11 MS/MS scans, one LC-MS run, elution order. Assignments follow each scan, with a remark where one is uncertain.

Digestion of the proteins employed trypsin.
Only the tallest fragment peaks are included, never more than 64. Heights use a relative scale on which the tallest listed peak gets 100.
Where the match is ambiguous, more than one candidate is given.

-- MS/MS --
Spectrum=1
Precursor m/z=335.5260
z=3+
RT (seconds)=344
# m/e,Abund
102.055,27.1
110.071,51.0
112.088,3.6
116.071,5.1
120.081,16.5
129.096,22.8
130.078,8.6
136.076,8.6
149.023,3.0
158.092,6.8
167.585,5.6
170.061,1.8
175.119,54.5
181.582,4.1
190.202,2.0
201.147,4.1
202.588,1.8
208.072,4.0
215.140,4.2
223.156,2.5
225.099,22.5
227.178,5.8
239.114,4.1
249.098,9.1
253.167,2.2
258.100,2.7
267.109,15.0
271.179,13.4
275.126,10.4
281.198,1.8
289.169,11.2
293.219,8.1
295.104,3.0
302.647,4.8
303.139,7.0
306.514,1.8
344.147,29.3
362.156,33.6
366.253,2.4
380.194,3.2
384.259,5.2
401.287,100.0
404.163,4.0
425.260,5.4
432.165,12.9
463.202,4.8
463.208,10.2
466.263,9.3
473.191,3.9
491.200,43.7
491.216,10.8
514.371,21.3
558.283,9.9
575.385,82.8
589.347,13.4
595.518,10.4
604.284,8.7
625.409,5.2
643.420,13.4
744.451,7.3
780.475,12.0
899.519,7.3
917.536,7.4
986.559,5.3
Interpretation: SHHEILLR (firm)
Cleavages seen: 6 of 7
Peaks accounted for: y1 175.119 | y3 401.287 | y3++ 201.147 | y4 514.371 | y5 643.420 | y6 780.475 | y7 917.536 | y7+++ 306.514 | b2 225.099 | b3 362.156 | b3++ 181.582 | b4 491.200 | b5 604.284 | b5++ 302.647 | y1-NH3 158.092 | y2-NH3 271.179 | y3-NH3 384.259 | y5-H2O 625.409 | y7-H2O 899.519 | b3-H2O 344.147 | b4-H2O 473.191 | a4 463.208 | int. HE-CO 239.114 | int. HE-H2O 249.098 | int. HE 267.109 | int. HH 275.126 | int. HEI 380.194 | imm. E 102.055 | imm. H 110.071 | imm. R-NH3 112.088

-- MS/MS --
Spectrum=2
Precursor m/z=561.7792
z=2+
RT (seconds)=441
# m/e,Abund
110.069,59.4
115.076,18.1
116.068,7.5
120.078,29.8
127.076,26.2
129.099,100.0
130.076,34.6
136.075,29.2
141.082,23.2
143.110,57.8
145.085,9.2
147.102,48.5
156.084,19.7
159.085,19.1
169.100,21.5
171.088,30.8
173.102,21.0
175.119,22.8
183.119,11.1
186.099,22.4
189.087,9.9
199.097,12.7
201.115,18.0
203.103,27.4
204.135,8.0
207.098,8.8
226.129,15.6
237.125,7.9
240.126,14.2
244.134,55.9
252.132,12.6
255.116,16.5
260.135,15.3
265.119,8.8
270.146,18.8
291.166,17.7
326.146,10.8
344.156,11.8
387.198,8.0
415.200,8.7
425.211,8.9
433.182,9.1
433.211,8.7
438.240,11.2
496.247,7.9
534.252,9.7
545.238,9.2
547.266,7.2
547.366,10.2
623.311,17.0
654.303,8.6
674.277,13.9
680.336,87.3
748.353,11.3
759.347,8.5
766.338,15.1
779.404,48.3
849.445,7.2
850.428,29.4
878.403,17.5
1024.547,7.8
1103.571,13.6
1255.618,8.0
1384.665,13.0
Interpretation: GGASAVGGGAFSGK (firm)
Cleavages seen: 5 of 13
Peaks accounted for: y2 204.135 | y3 291.166 | y7 623.311 | y8 680.336 | y9 779.404 | b5 344.156 | y12-NH3++ 496.247 | b5-H2O 326.146 | b6-H2O 425.211

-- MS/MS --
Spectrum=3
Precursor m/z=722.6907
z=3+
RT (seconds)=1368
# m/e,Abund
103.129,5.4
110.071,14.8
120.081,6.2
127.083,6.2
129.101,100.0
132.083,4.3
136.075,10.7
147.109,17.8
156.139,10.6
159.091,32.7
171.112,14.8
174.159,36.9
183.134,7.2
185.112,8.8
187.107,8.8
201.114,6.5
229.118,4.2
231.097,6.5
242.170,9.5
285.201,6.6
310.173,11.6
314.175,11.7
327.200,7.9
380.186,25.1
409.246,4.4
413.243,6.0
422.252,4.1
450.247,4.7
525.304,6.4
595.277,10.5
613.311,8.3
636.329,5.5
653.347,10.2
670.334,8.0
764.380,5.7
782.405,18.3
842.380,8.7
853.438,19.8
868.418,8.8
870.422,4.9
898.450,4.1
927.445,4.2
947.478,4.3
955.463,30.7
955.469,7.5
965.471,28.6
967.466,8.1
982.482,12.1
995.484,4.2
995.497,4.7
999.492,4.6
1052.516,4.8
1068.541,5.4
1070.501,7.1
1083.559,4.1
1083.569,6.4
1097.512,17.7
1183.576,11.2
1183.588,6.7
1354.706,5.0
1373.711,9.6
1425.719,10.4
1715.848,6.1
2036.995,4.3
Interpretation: LGAAHYGLGDLDEAEQSYKK isolated at M+1 (firm)
Cleavages seen: 10 of 19
Peaks accounted for: y4 525.304 | y6 782.405 | y7 853.438 | y8 982.482 | y9 1097.512 | b2 171.112 | b5 450.247 | b6 613.311 | b7 670.334 | b10 955.463 | b11 1068.541 | b12 1183.576 | y1-H2O 129.101 | y5-NH3 636.329 | a5 422.252 | imm. H 110.071 | imm. Y 136.075

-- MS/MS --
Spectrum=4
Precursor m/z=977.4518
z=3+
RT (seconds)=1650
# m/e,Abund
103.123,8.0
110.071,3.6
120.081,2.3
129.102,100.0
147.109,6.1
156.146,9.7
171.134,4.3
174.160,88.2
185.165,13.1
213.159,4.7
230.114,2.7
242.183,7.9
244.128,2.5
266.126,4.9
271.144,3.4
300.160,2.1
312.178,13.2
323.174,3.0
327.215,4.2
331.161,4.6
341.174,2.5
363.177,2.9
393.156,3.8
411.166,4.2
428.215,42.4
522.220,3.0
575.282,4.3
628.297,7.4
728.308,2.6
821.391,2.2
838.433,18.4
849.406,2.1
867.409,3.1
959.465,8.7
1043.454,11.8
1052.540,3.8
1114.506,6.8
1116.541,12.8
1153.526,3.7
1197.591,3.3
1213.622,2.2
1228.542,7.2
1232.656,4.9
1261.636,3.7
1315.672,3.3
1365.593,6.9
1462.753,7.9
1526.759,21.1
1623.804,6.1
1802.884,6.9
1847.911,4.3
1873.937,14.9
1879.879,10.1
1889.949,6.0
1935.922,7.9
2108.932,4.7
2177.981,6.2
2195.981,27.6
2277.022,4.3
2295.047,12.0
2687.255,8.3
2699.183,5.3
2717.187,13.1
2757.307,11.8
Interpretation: VIGDSYVSNDSGTGIVHNAPAFGEDDHR isolated at M+1 (good)
Cleavages seen: 11 of 27
Peaks accounted for: y2 312.178 | y6 728.308 | y9 1043.454 | y10 1114.506 | y11 1228.542 | y12 1365.593 | y18 1879.879 | y20 2108.932 | y21 2195.981 | y22 2295.047 | y26 2717.187 | b2 213.159 | b8 821.391 | y21-H2O 2177.981 | y22-H2O 2277.022 | y26-H2O 2699.183 | a2 185.165 | a3 242.183 | imm. H 110.071 | imm. F 120.081

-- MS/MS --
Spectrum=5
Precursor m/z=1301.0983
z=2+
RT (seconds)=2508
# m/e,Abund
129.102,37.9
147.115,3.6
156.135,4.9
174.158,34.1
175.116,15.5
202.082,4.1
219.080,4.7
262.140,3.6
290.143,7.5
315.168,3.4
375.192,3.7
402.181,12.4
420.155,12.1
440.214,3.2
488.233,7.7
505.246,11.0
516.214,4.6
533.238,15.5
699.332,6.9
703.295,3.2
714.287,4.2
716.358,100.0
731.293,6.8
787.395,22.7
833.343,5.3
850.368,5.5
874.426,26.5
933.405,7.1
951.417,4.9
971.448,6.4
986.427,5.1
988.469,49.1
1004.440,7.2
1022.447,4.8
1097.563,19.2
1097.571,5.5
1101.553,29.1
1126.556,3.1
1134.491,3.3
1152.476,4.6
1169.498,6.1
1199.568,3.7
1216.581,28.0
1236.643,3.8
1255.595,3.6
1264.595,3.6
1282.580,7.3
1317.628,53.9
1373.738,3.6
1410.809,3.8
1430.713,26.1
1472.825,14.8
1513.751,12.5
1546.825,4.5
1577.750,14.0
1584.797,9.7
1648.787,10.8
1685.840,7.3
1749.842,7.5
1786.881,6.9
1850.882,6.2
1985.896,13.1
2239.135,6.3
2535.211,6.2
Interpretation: MSSNISETTAM[Oxidation]ITDINSAPSEIDR isolated at M+2 (firm)
Cleavages seen: 16 of 23
Peaks accounted for: y2 290.143 | y6 716.358 | y7 787.395 | y8 874.426 | y9 988.469 | y10 1101.553 | y11 1216.581 | y12 1317.628 | y13 1430.713 | y14 1577.750 | y15 1648.787 | y16 1749.842 | y17 1850.882 | b2 219.080 | b4 420.155 | b5 533.238 | b8 850.368 | b9 951.417 | b10 1022.447 | y6-NH3 699.332 | y9-NH3 971.448 | y14-CH4SO 1513.751 | y15-CH4SO 1584.797 | y16-CH4SO 1685.840 | y17-CH4SO 1786.881 | b5-NH3 516.214 | b8-NH3 833.343 | b9-H2O 933.405 | b10-H2O 1004.440 | a5 505.246 | int. SN 202.082 | int. SNI 315.168

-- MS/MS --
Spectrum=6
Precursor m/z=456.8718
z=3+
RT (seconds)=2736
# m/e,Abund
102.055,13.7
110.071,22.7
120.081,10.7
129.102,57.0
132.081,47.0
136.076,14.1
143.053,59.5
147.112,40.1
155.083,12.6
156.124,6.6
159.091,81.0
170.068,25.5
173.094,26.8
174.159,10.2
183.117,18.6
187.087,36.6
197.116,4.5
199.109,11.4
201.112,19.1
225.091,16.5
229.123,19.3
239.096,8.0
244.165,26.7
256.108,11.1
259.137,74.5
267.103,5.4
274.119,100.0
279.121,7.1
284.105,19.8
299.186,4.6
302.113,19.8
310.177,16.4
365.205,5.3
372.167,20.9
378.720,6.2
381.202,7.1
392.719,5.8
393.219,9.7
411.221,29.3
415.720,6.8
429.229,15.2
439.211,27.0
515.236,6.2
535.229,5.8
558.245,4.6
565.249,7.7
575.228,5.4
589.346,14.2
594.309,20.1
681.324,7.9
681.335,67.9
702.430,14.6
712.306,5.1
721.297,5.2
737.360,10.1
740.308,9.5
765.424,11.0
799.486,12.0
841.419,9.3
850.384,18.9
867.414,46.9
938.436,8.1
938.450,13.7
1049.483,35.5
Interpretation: DWEAWSHFYK (firm)
Cleavages seen: 8 of 9
Peaks accounted for: y1 147.112 | y2 310.177 | y3++ 229.123 | y4 594.309 | y5 681.335 | y6 867.414 | y7 938.450 | b2 302.113 | y1-H2O 129.102 | y6-NH3 850.384 | y8-H2O 1049.483 | b2-H2O 284.105 | a2 274.119 | int. SHF 372.167 | int. SHFY 535.229 | int. WSHF 558.245 | imm. E 102.055 | imm. H 110.071 | imm. F 120.081 | imm. Y 136.076 | imm. W 159.091

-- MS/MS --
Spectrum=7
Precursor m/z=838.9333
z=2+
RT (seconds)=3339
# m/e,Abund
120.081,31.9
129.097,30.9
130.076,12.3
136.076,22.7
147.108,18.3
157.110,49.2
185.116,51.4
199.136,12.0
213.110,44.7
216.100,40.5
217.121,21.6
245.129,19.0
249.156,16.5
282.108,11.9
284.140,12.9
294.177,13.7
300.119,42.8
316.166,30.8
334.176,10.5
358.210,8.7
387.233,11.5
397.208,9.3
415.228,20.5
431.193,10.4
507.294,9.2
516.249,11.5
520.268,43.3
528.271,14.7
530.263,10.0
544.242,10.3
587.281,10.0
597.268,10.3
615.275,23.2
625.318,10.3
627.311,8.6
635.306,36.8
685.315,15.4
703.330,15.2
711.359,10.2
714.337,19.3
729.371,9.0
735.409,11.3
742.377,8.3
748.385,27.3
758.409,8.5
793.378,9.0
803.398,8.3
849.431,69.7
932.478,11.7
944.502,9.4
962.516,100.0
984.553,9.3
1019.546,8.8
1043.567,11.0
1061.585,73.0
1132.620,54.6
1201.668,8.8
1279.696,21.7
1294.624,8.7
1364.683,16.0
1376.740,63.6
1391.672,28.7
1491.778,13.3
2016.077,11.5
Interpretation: SPDPFAVLTIDGSQTK isolated at M+1 (firm)
Cleavages seen: 10 of 15
Peaks accounted for: y5 520.268 | y6 635.306 | y7 748.385 | y8 849.431 | y9 962.516 | y10 1061.585 | y11 1132.620 | y12 1279.696 | y13 1376.740 | y14 1491.778 | b3 300.119 | b5 544.242 | b6 615.275 | b7 714.337 | y3-H2O 358.210 | y9-H2O 944.502 | y10-H2O 1043.567 | b3-H2O 282.108 | b6-H2O 597.268 | a5 516.249 | a6 587.281 | int. PF 245.129 | int. PFA 316.166 | int. DPFA 431.193 | int. PDPFAV 627.311 | imm. F 120.081

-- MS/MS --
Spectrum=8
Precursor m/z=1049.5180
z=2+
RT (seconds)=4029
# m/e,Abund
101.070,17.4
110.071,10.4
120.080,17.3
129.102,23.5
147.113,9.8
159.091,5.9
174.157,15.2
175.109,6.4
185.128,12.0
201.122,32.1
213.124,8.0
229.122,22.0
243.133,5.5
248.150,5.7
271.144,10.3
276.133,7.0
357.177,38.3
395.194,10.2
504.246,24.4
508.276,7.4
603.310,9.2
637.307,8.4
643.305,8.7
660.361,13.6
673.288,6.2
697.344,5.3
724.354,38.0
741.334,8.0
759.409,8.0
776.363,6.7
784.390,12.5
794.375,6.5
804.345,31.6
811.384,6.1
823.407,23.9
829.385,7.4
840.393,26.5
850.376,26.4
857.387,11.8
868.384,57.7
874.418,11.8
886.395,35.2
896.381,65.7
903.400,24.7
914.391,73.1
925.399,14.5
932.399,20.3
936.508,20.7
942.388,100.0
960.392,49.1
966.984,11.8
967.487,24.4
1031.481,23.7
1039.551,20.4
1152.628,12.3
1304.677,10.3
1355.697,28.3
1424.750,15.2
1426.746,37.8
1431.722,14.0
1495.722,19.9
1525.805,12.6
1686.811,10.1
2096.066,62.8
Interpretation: DIQFVEDN[Deamidated]SLLVSEIM[Oxidation]TK (good)
Cleavages seen: 9 of 17
Peaks accounted for: y1 147.113 | y3 395.194 | y4 508.276 | y6 724.354 | y8 936.508 | y13 1495.722 | b2 229.122 | b3 357.177 | b4 504.246 | b5 603.310 | y1-H2O 129.102 | y6-CH4SO 660.361 | y13-CH4SO 1431.722 | b15-NH3 1686.811 | a2 201.122 | imm. Q 101.070 | imm. F 120.080

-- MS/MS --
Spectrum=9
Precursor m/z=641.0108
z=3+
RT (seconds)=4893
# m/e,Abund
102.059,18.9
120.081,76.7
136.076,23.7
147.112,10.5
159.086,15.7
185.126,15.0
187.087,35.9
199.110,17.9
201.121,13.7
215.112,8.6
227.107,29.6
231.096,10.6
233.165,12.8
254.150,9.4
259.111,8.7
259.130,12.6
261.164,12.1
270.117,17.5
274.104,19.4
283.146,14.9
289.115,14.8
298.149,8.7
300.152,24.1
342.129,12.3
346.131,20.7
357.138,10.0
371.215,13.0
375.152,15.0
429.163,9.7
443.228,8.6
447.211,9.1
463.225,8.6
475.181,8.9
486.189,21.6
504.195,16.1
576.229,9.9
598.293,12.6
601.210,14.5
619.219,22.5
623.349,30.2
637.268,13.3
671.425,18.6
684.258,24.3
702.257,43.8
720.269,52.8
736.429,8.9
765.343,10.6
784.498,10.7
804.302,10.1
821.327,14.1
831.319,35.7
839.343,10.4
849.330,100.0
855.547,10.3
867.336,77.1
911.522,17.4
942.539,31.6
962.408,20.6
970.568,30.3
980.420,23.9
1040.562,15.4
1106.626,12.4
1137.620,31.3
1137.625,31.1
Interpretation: SNGLAPEIPEDLYFLIK isolated at M+2 (tentative)
Peaks accounted for: y1 147.112 | y7 911.522 | y8 1040.562 | y9 1137.620 | b5 443.228 | imm. F 120.081 | imm. Y 136.076

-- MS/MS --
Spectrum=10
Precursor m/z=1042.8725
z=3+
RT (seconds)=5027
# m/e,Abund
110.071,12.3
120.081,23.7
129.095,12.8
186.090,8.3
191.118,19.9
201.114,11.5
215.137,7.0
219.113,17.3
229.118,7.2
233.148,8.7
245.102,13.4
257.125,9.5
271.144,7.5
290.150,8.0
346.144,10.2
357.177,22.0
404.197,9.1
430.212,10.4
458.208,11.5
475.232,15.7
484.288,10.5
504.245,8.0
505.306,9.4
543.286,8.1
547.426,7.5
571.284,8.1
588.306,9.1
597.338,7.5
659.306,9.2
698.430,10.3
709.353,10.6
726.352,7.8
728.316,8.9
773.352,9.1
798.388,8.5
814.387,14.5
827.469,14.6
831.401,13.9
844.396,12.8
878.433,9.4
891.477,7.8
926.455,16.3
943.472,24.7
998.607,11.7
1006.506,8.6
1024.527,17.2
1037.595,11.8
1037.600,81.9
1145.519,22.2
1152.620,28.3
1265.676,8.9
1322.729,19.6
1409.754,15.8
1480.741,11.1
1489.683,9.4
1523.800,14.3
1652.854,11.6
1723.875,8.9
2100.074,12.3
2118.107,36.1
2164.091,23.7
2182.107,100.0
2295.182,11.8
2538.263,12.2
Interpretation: AFANALDQIPM[Oxidation]TLAENSGLDPIETLSHLK isolated at M+1 (tentative) or AFANALDQIP[Oxidation]MTLAENSGLDPIETLSHLK isolated at M+1 (speculative)
Peaks accounted for (best match): y4 484.288 | y6 698.430 | y7 827.469 | y9 1037.600 | y10 1152.620 | y12 1322.729 | y13 1409.754 | y14 1523.800 | y15 1652.854 | y16 1723.875 | y20 2182.107 | y21 2295.182 | y23 2538.263 | b2 219.113 | b3 290.150 | b4 404.197 | b5 475.232 | b6 588.306 | b8 831.401 | y20-CH4SO 2118.107 | y20-H2O 2164.091 | b5-NH3 458.208 | b6-NH3 571.284 | b8-NH3 814.387 | b9-H2O 926.455 | b10-NH3 1024.527 | a2 191.118 | int. TL 215.137 | int. LD 229.118 | int. ANA 257.125 | int. PM[Oxidation]T 346.144 | int. LDQ 357.177 | int. PM[Oxidation]TLAE 659.306 | imm. H 110.071 | imm. F 120.081

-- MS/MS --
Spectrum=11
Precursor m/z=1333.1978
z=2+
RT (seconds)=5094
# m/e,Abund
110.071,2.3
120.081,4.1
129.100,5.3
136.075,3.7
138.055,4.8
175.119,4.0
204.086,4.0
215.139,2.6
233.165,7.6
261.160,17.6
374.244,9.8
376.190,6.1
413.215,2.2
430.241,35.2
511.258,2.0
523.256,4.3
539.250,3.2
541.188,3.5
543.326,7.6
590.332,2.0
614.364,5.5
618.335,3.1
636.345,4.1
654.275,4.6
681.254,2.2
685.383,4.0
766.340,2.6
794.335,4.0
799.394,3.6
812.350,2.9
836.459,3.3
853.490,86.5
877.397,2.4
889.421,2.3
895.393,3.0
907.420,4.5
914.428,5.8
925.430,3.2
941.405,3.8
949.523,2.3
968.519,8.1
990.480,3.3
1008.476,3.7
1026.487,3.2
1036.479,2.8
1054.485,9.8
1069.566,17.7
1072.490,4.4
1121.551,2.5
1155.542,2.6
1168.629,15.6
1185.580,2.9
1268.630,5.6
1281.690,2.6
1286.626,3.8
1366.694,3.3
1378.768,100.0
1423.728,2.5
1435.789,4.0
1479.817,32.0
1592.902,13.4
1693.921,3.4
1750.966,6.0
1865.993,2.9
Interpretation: LFLFDYDGTLTPIVTDPAAAIPSAR isolated at M+1 (firm)
Cleavages seen: 16 of 24
Peaks accounted for: y1 175.119 | y4 430.241 | y5 543.326 | y6 614.364 | y9 853.490 | y10 968.519 | y11 1069.566 | y12 1168.629 | y14 1378.768 | y15 1479.817 | y16 1592.902 | y18 1750.966 | y19 1865.993 | b2 261.160 | b3 374.244 | b5 636.345 | b6 799.394 | b7 914.428 | b9 1072.490 | b10 1185.580 | b11 1286.626 | y4-NH3 413.215 | y9-NH3 836.459 | b5-H2O 618.335 | b9-H2O 1054.485 | b11-H2O 1268.630 | a2 233.165 | int. TL 215.139 | int. FLFD 523.256 | int. LFDY 539.250 | imm. F 120.081 | imm. Y 136.075